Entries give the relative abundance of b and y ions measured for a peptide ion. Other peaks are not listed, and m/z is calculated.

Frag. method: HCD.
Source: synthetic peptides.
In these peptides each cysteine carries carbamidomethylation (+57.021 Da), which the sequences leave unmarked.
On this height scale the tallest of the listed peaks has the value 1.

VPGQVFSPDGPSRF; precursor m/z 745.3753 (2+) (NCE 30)
166.086 0.02 y1, 197.128 0.12 b2, 254.150 0.03 b3, 322.187 0.04 y2, 382.208 0.53 b4, 481.277 0.19 b5, 563.294 0.60 y5, 628.345 0.06 b6
662.836 0.03 b13++, 695.841 1.00 y13++, 775.373 0.44 y7, 862.405 0.46 y8, 927.457 0.12 b9, 1009.474 0.75 y9, 1108.542 0.38 y10, 1236.601 0.05 y11
1293.622 0.28 y12, 1390.675 0.06 y13

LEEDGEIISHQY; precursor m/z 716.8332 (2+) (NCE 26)
182.081 0.02 y1, 243.134 1.00 b2, 310.140 0.10 y2, 372.177 0.17 b3, 447.199 0.20 y3, 487.203 0.13 b4, 534.231 0.52 y4, 544.225 0.08 b5
562.267 0.01 b10++, 595.770 0.06 y10++, 626.296 0.04 b11++, 647.315 0.48 y5, 660.291 0.04 y11++, 673.268 0.15 b6, 760.399 0.29 y6, 786.352 0.11 b7
889.441 0.07 y7, 899.436 0.04 b8, 946.463 0.20 y8, 1061.490 0.23 y9, 1123.527 0.02 b10, 1190.532 0.44 y10, 1319.575 0.08 y11

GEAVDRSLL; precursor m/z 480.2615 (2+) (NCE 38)
132.102 0.18 y1, 187.071 0.94 b2, 245.186 0.03 y2, 258.108 0.25 b3, 488.319 0.30 y4, 603.346 0.74 y5, 628.305 0.07 b6, 702.414 0.62 y6
715.337 0.09 b7, 773.452 1.00 y7, 828.421 0.04 b8

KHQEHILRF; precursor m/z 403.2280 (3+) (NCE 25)
166.086 0.11 y1, 266.161 0.02 b2, 274.681 0.01 y4++, 322.187 0.02 y2, 330.664 0.14 b5++, 343.211 0.07 y5++, 387.206 0.04 b6++, 435.271 0.24 y3
471.761 0.08 y7++, 521.799 0.02 b8++, 540.291 1.00 y8++, 548.355 0.24 y4, 660.321 0.05 b5, 685.414 0.06 y5, 814.457 0.09 y6, 942.516 0.06 y7

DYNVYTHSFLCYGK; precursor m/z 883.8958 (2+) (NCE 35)
147.113 0.18 y1, 204.134 0.51 y2, 279.098 0.70 b2, 367.198 0.42 y3, 393.140 1.00 b3, 447.193 0.07 b7++, 492.209 0.29 b4, 506.239 0.12 y8++
527.228 0.46 y4, 556.763 0.08 y9++, 638.295 0.09 y10++, 640.312 0.23 y5, 655.272 0.04 b5, 687.829 0.04 y11++, 744.851 0.05 y12++, 756.320 0.04 b6
787.381 0.19 y6, 826.382 0.02 y13++, 874.413 0.38 y7, 893.379 0.06 b7, 980.411 0.09 b8, 1011.472 0.30 y8, 1112.519 0.29 y9, 1127.479 0.06 b9
1240.563 0.07 b10, 1275.583 0.25 y10, 1374.651 0.04 y11, 1400.594 0.02 b11

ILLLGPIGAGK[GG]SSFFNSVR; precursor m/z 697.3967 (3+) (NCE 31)
175.119 0.10 y1, 227.175 0.88 b2, 274.187 0.03 y2, 340.259 0.30 b3, 361.219 0.03 y3, 453.344 0.03 b4, 475.262 0.07 y4, 510.365 0.02 b5
621.815 0.03 y10++, 622.331 0.12 y5, 657.333 0.06 y11++, 685.844 0.19 y12++, 742.386 0.04 y13++, 769.399 0.09 y6, 790.913 0.59 y14++, 808.464 0.03 b15++
819.423 1.00 y15++, 856.431 0.13 y7, 875.965 0.45 y16++, 932.507 0.39 y17++, 943.463 0.28 y8, 989.049 0.07 y18++, 1185.601 0.04 y9, 1242.623 0.17 y10
1313.660 0.04 y11, 1370.681 0.19 y12

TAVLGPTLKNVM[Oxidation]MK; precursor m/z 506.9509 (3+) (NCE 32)
147.113 0.15 y1, 173.092 0.66 b2, 272.160 0.19 b3, 278.153 0.08 y2, 425.189 0.07 y3, 539.293 0.31 y9++, 567.804 1.00 y10++, 624.346 0.72 y11++
638.300 0.13 y5, 673.880 0.50 y12++, 709.399 0.08 y13++, 766.395 0.16 y6, 879.479 0.07 y7, 980.527 0.09 y8, 1077.579 0.03 y9, 1134.601 0.12 y10

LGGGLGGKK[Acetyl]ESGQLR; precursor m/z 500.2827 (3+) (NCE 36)
171.113 0.24 b2, 175.119 0.15 y1, 228.134 0.07 b3, 285.156 0.12 b4, 288.203 0.06 y2, 398.240 0.01 b5, 416.262 0.03 y3, 430.235 0.02 y7++
470.267 0.02 b10++, 473.283 0.16 y4, 494.283 0.16 y8++, 513.783 0.02 b11++, 522.793 0.19 y9++, 542.293 0.13 b12++, 551.304 0.63 y10++, 560.315 0.49 y5
607.846 0.15 y11++, 636.357 0.16 y12++, 640.378 0.03 b8, 664.868 0.37 y13++, 689.358 0.59 y6, 693.378 1.00 y14++, 859.463 0.68 y7, 987.558 0.08 y8
1044.580 0.14 y9, 1083.579 0.01 b12, 1101.601 0.34 y10

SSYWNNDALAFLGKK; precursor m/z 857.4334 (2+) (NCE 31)
147.113 0.14 y1, 175.071 0.07 b2, 275.208 0.07 y2, 332.229 0.37 y3, 338.135 0.27 b3, 445.313 0.33 y4, 524.214 0.16 b4, 592.382 0.37 y5
595.830 0.11 y11++, 638.257 0.06 b5, 663.419 0.38 y6, 688.870 0.49 y12++, 752.300 0.02 b6, 770.401 0.32 y13++, 776.503 0.26 y7, 813.917 0.11 y14++
847.540 0.38 y8, 867.327 0.04 b7, 938.364 0.02 b8, 962.567 0.32 y9, 1076.610 0.55 y10, 1122.485 0.03 b10, 1190.653 1.00 y11, 1269.553 0.02 b11
1376.732 0.29 y12, 1539.795 0.02 y13

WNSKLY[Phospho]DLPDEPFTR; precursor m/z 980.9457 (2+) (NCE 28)
175.119 0.16 y1, 301.130 0.06 b2, 388.162 0.05 b3, 520.288 0.66 y4, 629.341 0.20 b5, 649.330 0.65 y5, 764.357 0.06 y6, 787.369 0.16 y12++
830.885 0.41 y13++, 843.366 0.06 b13++, 861.410 1.00 y7, 872.370 0.08 b6, 974.494 0.50 y8, 987.397 0.32 b7, 1089.521 0.22 y9, 1100.481 0.28 b8
1312.561 0.22 b10, 1332.551 0.34 y10, 1445.635 0.34 y11, 1573.730 0.05 y12

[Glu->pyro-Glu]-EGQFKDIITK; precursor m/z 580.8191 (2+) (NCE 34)
147.113 0.52 y1, 169.061 0.04 b2, 248.160 1.00 y2, 297.119 0.73 b3, 359.229 0.02 y6++, 361.245 0.17 y3, 432.763 0.08 y7++, 444.188 0.14 b4
474.329 0.15 y4, 507.766 0.07 b9++, 589.356 0.31 y5, 687.310 0.63 b6, 717.451 0.23 y6, 800.394 0.64 b7, 864.519 0.13 y7, 913.478 0.18 b8
1014.525 0.03 b9

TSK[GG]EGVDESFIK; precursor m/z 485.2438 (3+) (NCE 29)
147.113 0.20 y1, 189.087 0.15 b2, 260.197 0.15 y2, 280.637 0.02 b4++, 309.148 0.02 b5++, 358.682 0.01 b6++, 369.687 0.04 y6++, 407.265 0.09 y3
431.225 0.05 b3, 494.297 0.39 y4, 560.267 0.05 b4, 617.289 0.11 b5, 623.340 0.30 y5, 633.322 0.14 y10++, 676.838 0.07 y11++, 716.357 0.04 b6
738.367 1.00 y6, 831.384 0.03 b7, 837.435 0.04 y7, 894.457 0.18 y8, 1023.499 0.11 y9

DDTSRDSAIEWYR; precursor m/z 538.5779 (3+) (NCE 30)
175.119 0.18 y1, 231.061 0.13 b2, 262.634 0.02 y3++, 338.182 0.20 y2, 389.154 0.01 b7++, 424.673 0.03 b8++, 524.262 0.64 y3, 598.296 0.01 y9++
641.812 0.21 y10++, 653.304 1.00 y4, 690.269 0.01 b6, 692.336 0.60 y11++, 749.850 0.07 y12++, 766.388 0.22 y5, 777.301 0.13 b7, 837.425 0.03 y6
848.338 0.86 b8, 924.457 0.01 y7, 961.422 0.16 b9, 1090.465 0.06 b10